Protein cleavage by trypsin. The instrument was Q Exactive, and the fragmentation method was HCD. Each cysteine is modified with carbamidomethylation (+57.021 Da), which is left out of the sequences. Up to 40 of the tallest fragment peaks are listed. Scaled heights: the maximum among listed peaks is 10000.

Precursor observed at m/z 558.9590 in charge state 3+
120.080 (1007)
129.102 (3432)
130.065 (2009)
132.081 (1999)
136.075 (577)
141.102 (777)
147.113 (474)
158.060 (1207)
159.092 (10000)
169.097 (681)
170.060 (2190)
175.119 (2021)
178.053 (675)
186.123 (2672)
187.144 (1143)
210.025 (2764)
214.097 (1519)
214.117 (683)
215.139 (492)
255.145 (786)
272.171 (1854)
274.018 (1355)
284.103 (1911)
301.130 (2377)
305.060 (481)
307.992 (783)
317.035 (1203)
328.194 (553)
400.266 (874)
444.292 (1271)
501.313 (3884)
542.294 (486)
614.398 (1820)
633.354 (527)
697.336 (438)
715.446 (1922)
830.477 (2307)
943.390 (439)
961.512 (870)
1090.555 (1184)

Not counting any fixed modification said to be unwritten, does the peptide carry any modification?
Yes. Mods: deamidation on N8.

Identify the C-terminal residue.
Arginine [R].

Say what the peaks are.
159.092 is immonium W | 501.313 is y4 | 186.123 is GK internal | 301.130 is b2 | 830.477 is y7 | 175.119 is y1 | 715.446 is y6 | 284.103 is b2-NH3 | 272.171 is y2 | 614.398 is y5 | 1090.555 is y9 | 187.144 is TL-CO internal | 400.266 is y3 | 961.512 is y8 | 255.145 is y2-NH3 | 214.117 is NV internal | 215.139 is TL internal | 943.390 is b8-NH3 | 697.336 is b6-NH3

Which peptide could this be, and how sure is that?
WNVGKEMN[Deamidated]TLTKPR
Certainty: very high, 99%

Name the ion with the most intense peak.
That's immonium W at m/z 159.092, in other words the immonium ion of tryptophan.